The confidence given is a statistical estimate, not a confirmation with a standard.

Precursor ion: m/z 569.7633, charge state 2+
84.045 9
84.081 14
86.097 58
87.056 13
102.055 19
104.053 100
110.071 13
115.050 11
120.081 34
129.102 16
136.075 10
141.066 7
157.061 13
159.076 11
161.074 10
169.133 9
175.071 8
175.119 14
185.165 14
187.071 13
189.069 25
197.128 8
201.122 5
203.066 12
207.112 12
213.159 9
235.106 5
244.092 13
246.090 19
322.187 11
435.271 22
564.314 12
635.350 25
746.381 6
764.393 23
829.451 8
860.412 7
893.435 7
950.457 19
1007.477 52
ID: MGGEEAEIRF
Probability: 99%
Not ruled out: none in contention
Modified residues: none
Formula: C48H75N13O17S
Mass error: -0.4 ppm
Explained intensity: 74%
Bond coverage: 8 of 9
Protein: ATP-dependent RNA helicase A (DHX9, Q08211)
Location: 930-939
Taxon: Homo sapiens
Marked peaks: 322.187 [y2], 435.271 [y3], 564.314 [y4], 635.350 [y5], 764.393 [y6], 893.435 [y7], 950.457 [y8], 1007.477 [y9], 189.069 [b2], 246.090 [b3], 746.381 [y6-H2O], 161.074 [a2], 87.056 [internal-GG-CO], 115.050 [internal-GG], 159.076 [internal-GE-CO], 187.071 [internal-GE], 244.092 [internal-GGE], 84.045 [imm E-H2O], 86.097 [imm L/I], 102.055 [imm E], 104.053 [imm M], 120.081 [imm F]

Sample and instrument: Sample origin: Homo sapiens. Conditions of this sample: clinical group: rheumatoid arthritis; material: CD14+ monocytes; treatment: tocilizumab; time: 4 months; method: LC-MS/MS Q Exactive. MS2 fragmentation method: HCD.